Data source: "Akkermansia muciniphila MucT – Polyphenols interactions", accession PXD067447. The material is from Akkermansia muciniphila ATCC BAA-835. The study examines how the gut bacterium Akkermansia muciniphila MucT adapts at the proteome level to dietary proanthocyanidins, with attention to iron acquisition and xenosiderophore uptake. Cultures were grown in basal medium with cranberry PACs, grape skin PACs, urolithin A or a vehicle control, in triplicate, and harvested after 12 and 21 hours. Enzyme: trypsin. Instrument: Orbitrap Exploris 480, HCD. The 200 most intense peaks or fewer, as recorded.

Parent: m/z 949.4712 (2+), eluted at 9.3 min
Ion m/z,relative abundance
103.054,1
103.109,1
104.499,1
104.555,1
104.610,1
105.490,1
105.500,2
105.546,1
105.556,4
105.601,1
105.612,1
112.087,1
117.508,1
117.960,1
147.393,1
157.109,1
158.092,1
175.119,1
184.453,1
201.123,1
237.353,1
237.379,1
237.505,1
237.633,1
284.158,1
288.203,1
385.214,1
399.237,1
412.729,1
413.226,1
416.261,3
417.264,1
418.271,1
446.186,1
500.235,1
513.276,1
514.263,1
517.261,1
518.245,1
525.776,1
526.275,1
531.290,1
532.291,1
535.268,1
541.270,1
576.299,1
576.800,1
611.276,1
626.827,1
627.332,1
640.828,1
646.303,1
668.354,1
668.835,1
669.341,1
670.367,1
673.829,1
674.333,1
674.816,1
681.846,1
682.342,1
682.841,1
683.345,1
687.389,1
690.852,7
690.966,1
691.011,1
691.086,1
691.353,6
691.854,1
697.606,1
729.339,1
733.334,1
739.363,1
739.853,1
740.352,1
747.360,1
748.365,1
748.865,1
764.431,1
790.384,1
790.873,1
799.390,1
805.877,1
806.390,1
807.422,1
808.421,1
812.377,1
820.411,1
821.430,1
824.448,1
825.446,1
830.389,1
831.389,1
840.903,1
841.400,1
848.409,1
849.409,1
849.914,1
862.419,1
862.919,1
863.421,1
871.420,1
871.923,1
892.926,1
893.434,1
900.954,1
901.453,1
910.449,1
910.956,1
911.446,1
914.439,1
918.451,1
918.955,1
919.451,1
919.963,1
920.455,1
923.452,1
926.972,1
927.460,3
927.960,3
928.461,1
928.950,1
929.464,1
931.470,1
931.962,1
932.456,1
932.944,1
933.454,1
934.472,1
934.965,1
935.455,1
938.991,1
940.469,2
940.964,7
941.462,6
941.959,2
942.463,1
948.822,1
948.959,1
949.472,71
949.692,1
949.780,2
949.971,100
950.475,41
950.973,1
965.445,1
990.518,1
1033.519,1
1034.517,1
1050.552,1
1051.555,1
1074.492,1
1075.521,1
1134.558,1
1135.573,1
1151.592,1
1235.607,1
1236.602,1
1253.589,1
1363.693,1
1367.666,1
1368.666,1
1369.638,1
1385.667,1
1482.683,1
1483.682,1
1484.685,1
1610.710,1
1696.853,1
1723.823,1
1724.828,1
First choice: LSTTDQTTPEHRDQIR
Confidence: 99%
Elemental formula: C77H128N26O30 | Calculated monoisotopic mass: 1896.9290 Da | Explained intensity: 87% | From protein: ATP:guanido phosphotransferase (Amuc_0058, B2ULB5) | Stretches of unproven order: P9-E10
Assigned peaks: 112.087 -> Imm-R-NH3; 157.109 -> y1-H2O; 158.092 -> y1-NH3; 175.119 -> y1; 201.123 -> b2; 284.158 -> b3-H2O; 288.203 -> y2; 399.237 -> y3-NH3; 416.261 -> y3; 417.264 -> y3 M+1; 418.271 -> y3 M+2; 446.186 -> int TTDQ; 500.235 -> b5-H2O; 513.276 -> y4-H2O; 514.263 -> y4-NH3; 517.261 -> y8-NH3++; 518.245 -> b5; 525.776 -> y8++; 526.275 -> y8++ M+1; 531.290 -> y4; 532.291 -> y4 M+1; 576.299 -> y9++; 576.800 -> y9++ M+1; 626.827 -> y10++; 627.332 -> y10++ M+1; 646.303 -> b6; 670.367 -> y5-NH3; 681.846 -> y11-H2O++; 682.342 -> y11-NH3++; 682.841 -> y11-NH3++ M+1; 683.345 -> y11-NH3++ M+2; 687.389 -> y5; 690.852 -> y11++; 729.339 -> b7-H2O; 733.334 -> b13-NH3++; 739.363 -> y12-H2O++; 739.853 -> y12-NH3++; 740.352 -> y12-NH3++ M+1; 748.365 -> y12++; 748.865 -> y12++ M+1; 790.384 -> y13-NH3++; 805.877 -> b14++; 807.422 -> y6-NH3; 808.421 -> y6-NH3 M+1; 824.448 -> y6; 825.446 -> y6 M+1; 830.389 -> b8-H2O; 831.389 -> b8-H2O M+1; 840.903 -> y14-NH3++; 841.400 -> y14-NH3++ M+1; 849.409 -> y14++; 849.914 -> y14++ M+1; 862.419 -> b15++; 862.919 -> b15++ M+1; 863.421 -> b15++ M+2; 892.926 -> y15++; 893.434 -> y15++ M+1; 940.469 -> p-H2O++; 940.964 -> p-NH3++; 941.462 -> p-NH3++ M+1; 941.959 -> p-NH3++ M+2; 942.463 -> p-NH3++ M+3; 949.472 -> p++; 949.971 -> p++ M+1; 950.475 -> p++ M+2; 950.973 -> p++ M+3; 1033.519 -> y8-NH3; 1034.517 -> y8-NH3 M+1; 1050.552 -> y8; 1051.555 -> y8 M+1; 1074.492 -> b10; 1134.558 -> y9-NH3; 1151.592 -> y9; 1235.607 -> y10-NH3; 1236.602 -> y10-NH3 M+1; 1367.666 -> b12; 1368.666 -> b12 M+1; 1482.683 -> b13; 1483.682 -> b13 M+1; 1484.685 -> b13 M+2; 1723.823 -> b15; 1724.828 -> b15 M+1